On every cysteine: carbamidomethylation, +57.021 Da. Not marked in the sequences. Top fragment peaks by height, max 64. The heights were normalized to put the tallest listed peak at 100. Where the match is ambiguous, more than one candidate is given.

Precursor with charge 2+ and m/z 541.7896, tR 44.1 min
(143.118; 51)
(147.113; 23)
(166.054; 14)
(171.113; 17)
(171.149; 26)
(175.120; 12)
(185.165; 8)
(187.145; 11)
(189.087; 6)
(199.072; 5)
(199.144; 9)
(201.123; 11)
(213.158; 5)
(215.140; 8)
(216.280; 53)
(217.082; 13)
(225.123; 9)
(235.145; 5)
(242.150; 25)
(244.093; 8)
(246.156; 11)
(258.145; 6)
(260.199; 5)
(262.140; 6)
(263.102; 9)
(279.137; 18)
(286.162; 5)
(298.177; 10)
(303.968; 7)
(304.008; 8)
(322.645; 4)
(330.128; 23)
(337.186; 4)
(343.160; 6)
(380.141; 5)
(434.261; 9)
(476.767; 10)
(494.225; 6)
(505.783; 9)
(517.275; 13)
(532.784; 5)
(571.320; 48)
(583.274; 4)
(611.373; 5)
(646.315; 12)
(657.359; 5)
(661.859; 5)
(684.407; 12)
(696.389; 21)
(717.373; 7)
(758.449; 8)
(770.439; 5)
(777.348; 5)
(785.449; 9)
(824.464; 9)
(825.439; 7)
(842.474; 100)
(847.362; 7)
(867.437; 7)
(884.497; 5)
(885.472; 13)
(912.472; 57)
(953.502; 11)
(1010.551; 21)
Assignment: AVSEYVSSIK
Conf.: 99%
Next best: none close
PTMs: none
Monoisotopic mass: 1081.5655 Da
Mass error: -0.8 ppm
Intensity explained: 23%
Cleavages seen: 6 of 9
Source protein: Family with sequence similarity 120 member C (FAM120C, A0AAA9SHG0)
Protein's organism: Bos taurus
Residues the ladder does not order: A1-V2, Y5-V6
Identified fragments:
143.118 a2
147.113 y1
171.113 b2
258.145 b3
260.199 y2
434.261 y4
532.784 precursor-18(2+)
696.389 y6
825.439 y7
912.472 y8

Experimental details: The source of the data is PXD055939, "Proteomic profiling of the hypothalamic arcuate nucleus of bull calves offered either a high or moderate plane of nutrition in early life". The sample was sourced from Bos taurus. Tissue homogenised with beads, protein extracted and digested with the PreOmics iST kit; peptides in 3% acetonitrile/0.1% formic acid analysed by label-free nanoLC-MS/MS on an M-Class UPLC coupled to a Q Exactive HF-X; MaxQuant/Andromeda search. Experimental condition: material: hypothalamic arcuate nucleus. Enzyme used for proteolysis: trypsin. Precursors were fragmented using HCD.